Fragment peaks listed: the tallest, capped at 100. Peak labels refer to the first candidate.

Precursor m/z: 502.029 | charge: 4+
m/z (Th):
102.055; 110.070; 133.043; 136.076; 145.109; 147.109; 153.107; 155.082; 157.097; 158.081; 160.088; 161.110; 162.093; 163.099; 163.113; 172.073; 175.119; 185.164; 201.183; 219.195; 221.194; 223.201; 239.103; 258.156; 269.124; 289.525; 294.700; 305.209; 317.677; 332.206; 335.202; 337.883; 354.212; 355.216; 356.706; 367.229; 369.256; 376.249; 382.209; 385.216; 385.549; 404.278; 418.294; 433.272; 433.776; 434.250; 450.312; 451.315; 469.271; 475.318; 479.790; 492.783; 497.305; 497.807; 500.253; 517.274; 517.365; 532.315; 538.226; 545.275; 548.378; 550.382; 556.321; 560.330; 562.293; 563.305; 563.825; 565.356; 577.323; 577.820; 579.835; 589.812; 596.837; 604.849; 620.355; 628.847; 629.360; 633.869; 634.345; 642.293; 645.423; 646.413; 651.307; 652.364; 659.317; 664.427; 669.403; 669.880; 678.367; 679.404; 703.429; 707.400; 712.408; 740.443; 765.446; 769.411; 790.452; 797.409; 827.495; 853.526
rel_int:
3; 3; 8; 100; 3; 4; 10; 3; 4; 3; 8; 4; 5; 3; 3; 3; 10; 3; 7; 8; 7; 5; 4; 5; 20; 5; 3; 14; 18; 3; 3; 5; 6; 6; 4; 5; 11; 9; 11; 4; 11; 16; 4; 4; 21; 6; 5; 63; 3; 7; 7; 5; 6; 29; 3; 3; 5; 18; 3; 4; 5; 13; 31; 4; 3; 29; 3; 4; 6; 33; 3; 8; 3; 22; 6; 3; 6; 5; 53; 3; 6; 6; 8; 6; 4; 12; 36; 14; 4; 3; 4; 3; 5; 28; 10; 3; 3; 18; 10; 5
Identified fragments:
immonium Y	136.08
y1	451.32
b4	634.35
y7(2+)	556.32
b3	563.31
y8(2+)	604.85
internal PGN	269.12
b5	797.41
whole tag	305.21
y2	550.38
y3	664.43
internal PGNL	382.21
y4	827.50
y3-H2O	646.41
internal PGNLYN	659.32
a5	769.41
First choice: (itraq8)-SGNAYPGNLYNVK(itraq8)
Confidence: 0.99
Mods: an iTRAQ 8-plex tag on the N-terminus and an iTRAQ 8-plex tag on K13; Formula: C76[13C]14H141N23[15N]2O26; Monoisotopic mass: 2004.0890 Da; Bonds covered: 8 of 12; From protein: Photosynthesis system II assembly factor Ycf48/Hcf136-like domain-containing protein (PTTT1_LOCUS40653, A0A8J9SFF9); Measured neutral mass: 2004.087 Da

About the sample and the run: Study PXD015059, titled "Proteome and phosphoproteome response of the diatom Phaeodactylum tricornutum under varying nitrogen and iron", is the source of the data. This sample is of Phaeodactylum tricornutum origin. Experimental condition: material: cells. Digestion protease: trypsin. The mass spectrometer used for acquisition was LTQ Orbitrap Velos.